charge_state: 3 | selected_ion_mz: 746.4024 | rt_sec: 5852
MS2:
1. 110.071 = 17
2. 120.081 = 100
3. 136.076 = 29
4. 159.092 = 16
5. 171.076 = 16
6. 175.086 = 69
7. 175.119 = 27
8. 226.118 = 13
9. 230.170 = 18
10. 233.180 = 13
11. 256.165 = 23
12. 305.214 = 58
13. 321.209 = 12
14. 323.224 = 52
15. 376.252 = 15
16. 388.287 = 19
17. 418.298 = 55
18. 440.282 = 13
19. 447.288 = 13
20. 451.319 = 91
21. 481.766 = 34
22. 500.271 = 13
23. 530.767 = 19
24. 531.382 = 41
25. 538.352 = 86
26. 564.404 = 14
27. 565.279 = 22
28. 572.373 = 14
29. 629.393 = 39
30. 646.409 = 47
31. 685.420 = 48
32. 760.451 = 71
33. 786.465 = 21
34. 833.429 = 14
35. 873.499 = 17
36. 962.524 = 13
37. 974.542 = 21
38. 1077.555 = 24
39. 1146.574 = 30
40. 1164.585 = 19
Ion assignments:
ion	m/z
y1 +K(tmtpro)	451.319
y2 +S	538.352
y3 +F	685.420
y4 +T	786.465
y5 +S	873.499
y6 +T	974.542
b1 +(tmtpro)-L	418.298
b2 +L	531.382
b3 +D	646.409
b4 +N	760.451
b5 +W(ox)	962.524
b6 +D	1077.555
b7 +S	1164.585
b7-H2O	1146.574
F immonium	120.081
W immonium	159.092
cleaved tag	305.214
Best match: (tmtpro)-LLDNW(ox)DSVTSTFSK(tmtpro)
Reliability: fairly confident
Alternative assignments: -
Mass error: -0.8 ppm; Intensity explained: 59%; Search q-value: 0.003; Order not fixed by the main ion series: none

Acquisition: Derived from Homo sapiens. Proteins were cut into peptides with trypsin. Measured on Orbitrap Exploris 480 (HCD).